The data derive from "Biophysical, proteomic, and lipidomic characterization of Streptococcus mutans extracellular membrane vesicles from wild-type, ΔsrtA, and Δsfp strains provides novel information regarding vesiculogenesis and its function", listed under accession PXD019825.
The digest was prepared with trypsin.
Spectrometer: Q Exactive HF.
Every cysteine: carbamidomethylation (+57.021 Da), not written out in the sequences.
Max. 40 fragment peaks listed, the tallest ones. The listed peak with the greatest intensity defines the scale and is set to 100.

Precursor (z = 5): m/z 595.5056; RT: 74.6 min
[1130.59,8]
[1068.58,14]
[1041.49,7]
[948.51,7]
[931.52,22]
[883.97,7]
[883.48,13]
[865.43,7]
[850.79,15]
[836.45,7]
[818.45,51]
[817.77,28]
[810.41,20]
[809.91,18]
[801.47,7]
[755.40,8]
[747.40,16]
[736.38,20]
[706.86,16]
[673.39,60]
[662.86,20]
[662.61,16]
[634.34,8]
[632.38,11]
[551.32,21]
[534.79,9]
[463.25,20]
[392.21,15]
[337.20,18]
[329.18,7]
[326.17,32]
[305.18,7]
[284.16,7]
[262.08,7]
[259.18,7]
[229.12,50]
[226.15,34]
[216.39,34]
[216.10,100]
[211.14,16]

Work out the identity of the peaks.
internal PI: 211.14
internal PK: 226.15
b2: 229.12
y3: 305.18
b3: 326.17
y7 2+: 337.20
y4: 392.21
y5: 463.25
b5: 551.32
y12 2+: 634.34
y7: 673.39
y14 2+: 736.38
y8: 801.47
y15 2+: 809.91
y15 2+ isotope: 810.41
y16-NH3 2+: 865.43
b9-H2O: 931.52
y19 2+: 1041.49
y11: 1130.59

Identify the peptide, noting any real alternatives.
VEPKPIDIGDYQFGFHDDVKPIASTGK (prob. 0.99)

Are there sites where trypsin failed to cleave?
Missed cleavages: none.